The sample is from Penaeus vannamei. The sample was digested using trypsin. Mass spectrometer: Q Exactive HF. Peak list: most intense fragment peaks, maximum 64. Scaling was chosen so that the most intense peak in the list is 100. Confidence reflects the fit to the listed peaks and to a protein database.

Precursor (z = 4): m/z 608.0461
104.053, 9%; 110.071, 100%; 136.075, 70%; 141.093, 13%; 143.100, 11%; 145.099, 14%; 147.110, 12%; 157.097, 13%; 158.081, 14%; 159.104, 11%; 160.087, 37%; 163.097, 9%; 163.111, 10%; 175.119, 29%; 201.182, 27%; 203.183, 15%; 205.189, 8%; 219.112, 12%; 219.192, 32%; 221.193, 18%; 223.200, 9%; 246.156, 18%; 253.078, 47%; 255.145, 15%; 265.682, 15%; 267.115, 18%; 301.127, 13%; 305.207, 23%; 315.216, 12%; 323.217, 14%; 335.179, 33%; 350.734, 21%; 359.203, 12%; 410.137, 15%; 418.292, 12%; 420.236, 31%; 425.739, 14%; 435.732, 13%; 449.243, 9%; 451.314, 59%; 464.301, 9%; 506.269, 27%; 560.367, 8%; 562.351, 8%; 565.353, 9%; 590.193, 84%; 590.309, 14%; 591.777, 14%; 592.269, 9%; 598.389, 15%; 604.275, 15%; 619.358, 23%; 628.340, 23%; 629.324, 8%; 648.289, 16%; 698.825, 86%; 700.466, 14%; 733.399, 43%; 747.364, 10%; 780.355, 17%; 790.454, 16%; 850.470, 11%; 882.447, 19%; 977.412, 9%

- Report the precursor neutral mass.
  Subtract 1.00728 from the m/z and multiply the result by 4: 2428.155 Da.

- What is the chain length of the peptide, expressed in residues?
  17 residues.

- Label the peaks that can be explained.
  y1 (175.12) | y3 (359.20) | y4 (506.27) | y5 (619.36) | y6 (733.40) | y7²⁺ (435.73) | b1 (420.24) | b7²⁺ (591.78) | b9²⁺ (698.83) | b10²⁺ (780.36) | b12³⁺ (604.28) | y2-NH3 (255.15) | immonium H (110.07) | immonium Y (136.08)

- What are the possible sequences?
  1. (+304.21)-DGRPYC(+57.02)EVDYHNLFSPR, 0.99